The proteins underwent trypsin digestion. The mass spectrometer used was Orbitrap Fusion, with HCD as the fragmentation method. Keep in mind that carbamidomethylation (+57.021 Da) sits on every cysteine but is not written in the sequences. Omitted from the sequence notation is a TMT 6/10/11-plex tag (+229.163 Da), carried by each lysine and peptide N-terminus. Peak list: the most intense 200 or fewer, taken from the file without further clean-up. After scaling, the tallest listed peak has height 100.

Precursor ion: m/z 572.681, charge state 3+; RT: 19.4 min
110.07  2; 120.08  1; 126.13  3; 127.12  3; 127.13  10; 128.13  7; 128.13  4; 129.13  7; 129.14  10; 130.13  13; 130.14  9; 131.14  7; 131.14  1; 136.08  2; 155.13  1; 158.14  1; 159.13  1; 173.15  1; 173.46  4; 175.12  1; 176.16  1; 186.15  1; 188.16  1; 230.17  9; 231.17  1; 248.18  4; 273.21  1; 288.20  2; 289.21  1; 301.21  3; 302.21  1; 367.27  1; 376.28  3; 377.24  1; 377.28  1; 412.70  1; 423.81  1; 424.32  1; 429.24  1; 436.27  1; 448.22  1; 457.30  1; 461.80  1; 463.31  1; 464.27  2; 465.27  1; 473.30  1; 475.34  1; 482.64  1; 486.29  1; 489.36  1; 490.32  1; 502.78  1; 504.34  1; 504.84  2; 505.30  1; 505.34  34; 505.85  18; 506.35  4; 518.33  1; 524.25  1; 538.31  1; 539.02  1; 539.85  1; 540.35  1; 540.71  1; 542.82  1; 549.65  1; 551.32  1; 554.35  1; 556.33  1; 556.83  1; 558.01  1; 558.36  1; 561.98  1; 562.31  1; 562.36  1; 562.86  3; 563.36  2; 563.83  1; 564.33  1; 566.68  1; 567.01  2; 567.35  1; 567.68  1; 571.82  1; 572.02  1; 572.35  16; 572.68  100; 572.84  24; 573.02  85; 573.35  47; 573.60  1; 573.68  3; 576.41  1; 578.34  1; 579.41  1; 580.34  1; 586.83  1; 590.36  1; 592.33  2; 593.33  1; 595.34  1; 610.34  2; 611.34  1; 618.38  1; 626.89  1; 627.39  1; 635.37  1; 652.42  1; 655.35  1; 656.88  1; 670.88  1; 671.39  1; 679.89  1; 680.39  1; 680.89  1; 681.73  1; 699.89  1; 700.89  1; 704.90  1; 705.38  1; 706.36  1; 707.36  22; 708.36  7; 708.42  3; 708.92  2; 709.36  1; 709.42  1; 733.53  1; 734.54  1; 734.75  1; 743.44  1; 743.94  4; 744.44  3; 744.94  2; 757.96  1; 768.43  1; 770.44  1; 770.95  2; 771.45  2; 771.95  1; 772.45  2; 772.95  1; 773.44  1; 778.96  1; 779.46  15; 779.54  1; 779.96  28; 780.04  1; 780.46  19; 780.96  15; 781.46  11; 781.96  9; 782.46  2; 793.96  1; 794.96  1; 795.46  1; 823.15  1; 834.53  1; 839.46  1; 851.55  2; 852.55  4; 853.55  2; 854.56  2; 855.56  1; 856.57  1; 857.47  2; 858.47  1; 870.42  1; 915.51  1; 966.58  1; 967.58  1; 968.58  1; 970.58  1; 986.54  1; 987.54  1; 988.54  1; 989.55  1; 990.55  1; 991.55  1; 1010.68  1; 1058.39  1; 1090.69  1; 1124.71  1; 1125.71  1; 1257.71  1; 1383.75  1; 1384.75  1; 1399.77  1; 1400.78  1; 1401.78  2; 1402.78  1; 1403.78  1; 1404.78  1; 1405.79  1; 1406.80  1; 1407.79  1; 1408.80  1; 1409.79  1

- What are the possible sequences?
  AYQN[Deamidated]YIKK
P(correct): 99%

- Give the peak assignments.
  376.28 y1, 733.53 y2, 367.27 y2²⁺, 423.81 y3²⁺, 505.34 y4²⁺, 1124.71 y5, 562.86 y5²⁺, 626.89 y6²⁺, 708.42 y7²⁺, 301.21 b1, 464.27 b2, 592.33 b3, 707.36 b4, 870.42 b5, 670.88 b7²⁺, 554.35 y5-NH3²⁺, 618.38 y6-NH3²⁺, 273.21 a1, 436.27 a2, 564.33 a3, 566.68 p-H2O³⁺, 572.68 p³⁺, 136.08 imm Y, 230.17 tag ion, 126.13 tag reporter, 127.12 tag reporter, 127.13 tag reporter, 128.13 tag reporter, 128.13 tag reporter, 129.13 tag reporter, 129.14 tag reporter, 130.13 tag reporter, 130.14 tag reporter, 131.14 tag reporter, 131.14 tag reporter, 231.17 tag ion isotope, 302.21 b1 isotope, 377.28 y1 isotope, 424.32 y3²⁺ isotope, 465.27 b2 isotope, 505.85 y4²⁺ isotope, 506.35 y4²⁺ 2nd isotope, 563.36 y5²⁺ isotope, 567.01 p-H2O³⁺ isotope, 567.35 p-H2O³⁺ 2nd isotope, 567.68 p-H2O³⁺ 3rd isotope, 573.02 p³⁺ isotope, 573.35 p³⁺ 2nd isotope, 573.68 p³⁺ 3rd isotope, 593.33 b3 isotope, 627.39 y6²⁺ isotope, 671.39 b7²⁺ isotope, 708.36 b4 isotope, 708.92 y7²⁺ isotope, 709.36 b4 2nd isotope, 709.42 y7²⁺ 2nd isotope, 734.54 y2 isotope, 1125.71 y5 isotope

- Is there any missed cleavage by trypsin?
  1, on the C-terminal side of K7.

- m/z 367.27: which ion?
  The identity of the m/z 367.27 peak is y2²⁺: the last 2 residues (KK), charge 2+.

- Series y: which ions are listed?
  y1, y2, y3, y4, y5, y6 and y7.